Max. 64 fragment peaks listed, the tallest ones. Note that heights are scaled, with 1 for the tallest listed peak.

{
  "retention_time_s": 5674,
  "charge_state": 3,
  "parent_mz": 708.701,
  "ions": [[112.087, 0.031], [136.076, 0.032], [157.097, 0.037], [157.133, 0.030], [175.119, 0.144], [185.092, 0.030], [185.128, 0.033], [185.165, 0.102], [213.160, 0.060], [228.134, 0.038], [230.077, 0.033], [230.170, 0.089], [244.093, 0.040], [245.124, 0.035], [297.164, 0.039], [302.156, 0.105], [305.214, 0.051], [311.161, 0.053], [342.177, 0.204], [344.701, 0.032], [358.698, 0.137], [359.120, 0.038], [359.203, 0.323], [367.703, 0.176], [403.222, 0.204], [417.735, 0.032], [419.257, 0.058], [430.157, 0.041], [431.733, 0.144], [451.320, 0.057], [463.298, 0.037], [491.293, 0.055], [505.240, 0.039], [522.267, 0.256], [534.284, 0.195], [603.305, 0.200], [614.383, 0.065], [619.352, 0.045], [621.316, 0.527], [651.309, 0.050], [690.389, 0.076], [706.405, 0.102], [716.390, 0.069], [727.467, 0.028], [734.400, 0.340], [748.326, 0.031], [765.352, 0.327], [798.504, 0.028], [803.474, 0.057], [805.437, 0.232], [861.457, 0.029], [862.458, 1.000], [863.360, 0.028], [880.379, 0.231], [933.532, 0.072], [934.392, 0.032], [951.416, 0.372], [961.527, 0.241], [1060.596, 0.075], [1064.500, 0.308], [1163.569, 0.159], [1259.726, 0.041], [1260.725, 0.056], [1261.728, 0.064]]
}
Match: [+304.2071]-NDSLAGVVIADNEYPSR
Reliability: near certain, 99%
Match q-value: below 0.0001
Protein: Synaptobrevin homolog YKT6 (YKT6, O15498)
Location: 72-88
Species: Homo sapiens
Ion assignments: 112.087 imm R-NH3; 136.076 imm Y; 157.097 int GV; 157.133 int LA-CO; 175.119 y1; 185.092 int PS; 185.128 int LA; 185.165 int VI-CO; 213.160 int VI; 228.134 int AGV; 230.077 int DN; 244.093 int NE; 245.124 y2-NH3; 305.214 whole tag; 342.177 y3-NH3; 359.120 int DNE; 359.203 y3; 419.257 b1; 430.157 int ADNE; 505.240 y4-NH3; 522.267 y4; 534.284 b2; 603.305 b3-H2O; 621.316 b3; 651.309 y5; 706.405 a4; 716.390 b4-H2O; 734.400 b4; 748.326 y6-NH3; 765.352 y6; 805.437 b5; 862.458 b6; 863.360 y7-NH3; 880.379 y7; 933.532 a7; 934.392 y8-NH3; 951.416 y8; 961.527 b7; 1060.596 b8; 1064.500 y9; 1163.569 y10

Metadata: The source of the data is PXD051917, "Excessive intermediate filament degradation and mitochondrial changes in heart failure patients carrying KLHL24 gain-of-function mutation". Biological source: Homo sapiens. The protease used was trypsin. Tandem mass spectra were obtained on Orbitrap Exploris 480 by means of HCD fragmentation.